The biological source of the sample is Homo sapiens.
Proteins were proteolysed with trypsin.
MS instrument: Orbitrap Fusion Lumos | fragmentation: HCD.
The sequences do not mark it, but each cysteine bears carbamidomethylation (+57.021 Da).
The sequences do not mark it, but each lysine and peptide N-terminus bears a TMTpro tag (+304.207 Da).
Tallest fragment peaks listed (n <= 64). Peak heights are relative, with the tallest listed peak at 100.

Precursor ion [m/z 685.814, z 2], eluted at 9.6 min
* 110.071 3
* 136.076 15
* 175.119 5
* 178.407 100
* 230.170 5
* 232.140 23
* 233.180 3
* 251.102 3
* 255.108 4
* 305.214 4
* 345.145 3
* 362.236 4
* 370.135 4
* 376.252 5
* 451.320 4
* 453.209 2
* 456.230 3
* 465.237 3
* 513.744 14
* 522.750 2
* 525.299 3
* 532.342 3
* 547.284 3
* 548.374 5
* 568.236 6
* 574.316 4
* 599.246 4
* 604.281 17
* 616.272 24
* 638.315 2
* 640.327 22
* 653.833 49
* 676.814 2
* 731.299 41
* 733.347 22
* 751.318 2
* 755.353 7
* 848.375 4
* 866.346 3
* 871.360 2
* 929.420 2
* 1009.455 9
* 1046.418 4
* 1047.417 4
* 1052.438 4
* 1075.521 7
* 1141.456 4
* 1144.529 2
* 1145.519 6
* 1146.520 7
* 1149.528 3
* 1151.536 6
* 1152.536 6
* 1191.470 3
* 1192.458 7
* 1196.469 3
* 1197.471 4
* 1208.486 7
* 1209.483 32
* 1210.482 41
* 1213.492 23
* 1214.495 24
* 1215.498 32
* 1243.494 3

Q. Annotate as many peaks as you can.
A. imm Y (136.08); intact tag (305.21); y2+ (345.15); b1+ (362.24); b5++ (456.23); b6++ (513.74); b2+ (525.30); y4-NH3+ (599.25); y4+ (616.27); b3+ (640.33); parent-H2O++ (676.81); y5+ (731.30); b4+ (755.35); b6-NH3+ (1009.46)

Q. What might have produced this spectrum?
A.
* GYDDRDYY | 0.99

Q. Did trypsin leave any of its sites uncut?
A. Missed sites: 1, after R5.

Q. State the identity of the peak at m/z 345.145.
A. At m/z 345.145 the ion is y2+, which denotes the last 2 residues (YY), charge 1+.

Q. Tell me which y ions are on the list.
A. y2, y4 and y5.

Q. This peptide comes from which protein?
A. Transformer-2 protein homolog beta (TRA2B, P62995), residues 229 to 236.